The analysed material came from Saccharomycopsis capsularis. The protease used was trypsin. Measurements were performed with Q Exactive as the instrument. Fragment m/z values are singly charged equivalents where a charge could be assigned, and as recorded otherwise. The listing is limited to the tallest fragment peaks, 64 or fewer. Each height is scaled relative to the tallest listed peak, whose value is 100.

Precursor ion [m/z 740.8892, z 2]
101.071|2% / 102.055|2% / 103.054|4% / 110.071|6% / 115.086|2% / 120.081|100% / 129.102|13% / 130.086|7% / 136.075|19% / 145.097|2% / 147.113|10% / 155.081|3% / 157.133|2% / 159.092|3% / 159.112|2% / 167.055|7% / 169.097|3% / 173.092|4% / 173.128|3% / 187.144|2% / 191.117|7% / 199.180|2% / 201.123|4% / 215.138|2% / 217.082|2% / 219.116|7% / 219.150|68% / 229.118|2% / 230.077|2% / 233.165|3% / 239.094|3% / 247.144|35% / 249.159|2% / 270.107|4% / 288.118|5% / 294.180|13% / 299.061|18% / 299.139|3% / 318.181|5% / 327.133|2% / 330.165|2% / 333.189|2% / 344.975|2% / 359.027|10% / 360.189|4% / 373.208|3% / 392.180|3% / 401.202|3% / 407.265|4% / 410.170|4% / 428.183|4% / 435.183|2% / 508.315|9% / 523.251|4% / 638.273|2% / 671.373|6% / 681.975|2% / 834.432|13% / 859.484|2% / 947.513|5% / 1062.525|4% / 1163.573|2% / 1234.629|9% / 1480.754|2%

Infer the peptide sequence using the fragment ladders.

The precursor at m/z 740.8892, charge 2+, has a neutral mass of 1479.764 Da.

y series, read from the C-terminus, starting from water plus a proton (19.018):
y1 147.113: +128.095 = K
y2 294.180: +147.067 = F
y3 407.265: +113.085 = L/I
y4 508.315: +101.050 = T
y5 671.373: +163.058 = Y
y6 834.432: +163.059 = Y
y7 947.513: +113.081 = L/I
y? 1234.629: +287.116 = a mass that would fit T + W
Delta mass, final y ion to intact peptide (MH+): 246.14 = a mass that would fit F + V

Take a proton (1.007) as the start and read the b series from the N-terminus:
b2 247.144: +246.137 = a mass that would fit F + V
b3 318.181: +71.037 = A

The complement of y 947.513 lies 216.08 from b 318.181: a mass that would fit D + T, or E + S

That gives <246.137>A<216.08>LYYTLFK; these steps do not settle the rest. Any L could be I.

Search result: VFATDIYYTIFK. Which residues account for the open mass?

246.137 = VF (calculated 246.137)
216.08 = TD (calculated 216.075)
The whole peptide comes to 1479.765 Da, against 1479.764 measured.

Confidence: almost certain, 99%
Peaks accounted for: immonium F = 120.081; a2 = 219.150; b2 = 247.144; immonium Y = 136.075; y6 = 834.432; y1-H2O = 129.102; y2 = 294.180; y1 = 147.113; y4 = 508.315; y10 = 1234.629; y1-NH3 = 130.086; y5 = 671.373; b3 = 318.181; y7 = 947.513; internal ATD = 288.118; internal AT = 173.092; internal DI-CO = 201.123; y3 = 407.265; internal YYT-H2O = 410.170; internal ATD-H2O = 270.107; internal YYT = 428.183; internal AT-H2O = 155.081; internal DIY = 392.180; internal YY-CO = 299.139; internal ATDI = 401.202; internal TI = 215.138; internal TDI = 330.165; internal FATD = 435.183; internal DI = 229.118; internal YY = 327.133; internal TD = 217.082; internal TI-CO = 187.144; internal AT-CO = 145.097